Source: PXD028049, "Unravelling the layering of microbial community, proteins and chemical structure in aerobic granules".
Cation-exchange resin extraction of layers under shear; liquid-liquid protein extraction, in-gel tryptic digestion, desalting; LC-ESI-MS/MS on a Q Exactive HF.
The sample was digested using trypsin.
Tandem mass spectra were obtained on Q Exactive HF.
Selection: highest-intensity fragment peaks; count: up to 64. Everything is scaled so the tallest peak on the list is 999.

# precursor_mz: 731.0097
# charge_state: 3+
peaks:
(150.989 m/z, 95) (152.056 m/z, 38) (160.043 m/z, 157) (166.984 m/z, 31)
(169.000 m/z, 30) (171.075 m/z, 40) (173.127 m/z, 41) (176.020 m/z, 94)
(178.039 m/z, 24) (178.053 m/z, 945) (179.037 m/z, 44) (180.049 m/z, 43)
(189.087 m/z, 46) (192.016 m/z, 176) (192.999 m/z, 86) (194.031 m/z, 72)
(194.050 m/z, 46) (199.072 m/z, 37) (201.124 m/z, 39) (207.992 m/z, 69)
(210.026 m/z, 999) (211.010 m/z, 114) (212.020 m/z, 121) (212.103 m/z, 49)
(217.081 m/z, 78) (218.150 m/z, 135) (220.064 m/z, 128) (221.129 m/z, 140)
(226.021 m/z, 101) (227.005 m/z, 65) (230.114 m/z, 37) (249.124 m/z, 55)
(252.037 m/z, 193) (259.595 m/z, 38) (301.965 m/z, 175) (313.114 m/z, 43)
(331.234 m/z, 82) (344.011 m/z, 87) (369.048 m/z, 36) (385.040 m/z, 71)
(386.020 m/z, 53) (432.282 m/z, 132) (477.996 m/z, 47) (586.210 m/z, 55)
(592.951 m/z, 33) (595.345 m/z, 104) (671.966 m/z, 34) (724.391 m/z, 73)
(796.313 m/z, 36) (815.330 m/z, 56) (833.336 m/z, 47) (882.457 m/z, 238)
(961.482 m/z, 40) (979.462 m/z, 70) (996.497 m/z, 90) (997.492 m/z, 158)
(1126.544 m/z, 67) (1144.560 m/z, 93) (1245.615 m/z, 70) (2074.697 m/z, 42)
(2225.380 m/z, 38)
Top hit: AASEGSDGASLTFN[Deamidated]GTEYTIAK
Match confidence: very high, 98%
Mods: deamidation on N14; Precursor error: +4.9 ppm; Explained intensity: 22%; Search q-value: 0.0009; Observed mass: 2190.007 Da
Identified fragments:
mz,ion
218.150,y2
331.234,y3
432.282,y4
595.345,y5
724.391,y6
882.457,y8
997.492,y9
1144.560,y10
1245.615,y11
230.114,b3
833.336,b10
201.124,y2-NH3
979.462,y9-H2O
1126.544,y10-H2O
212.103,b3-H2O
815.330,b10-H2O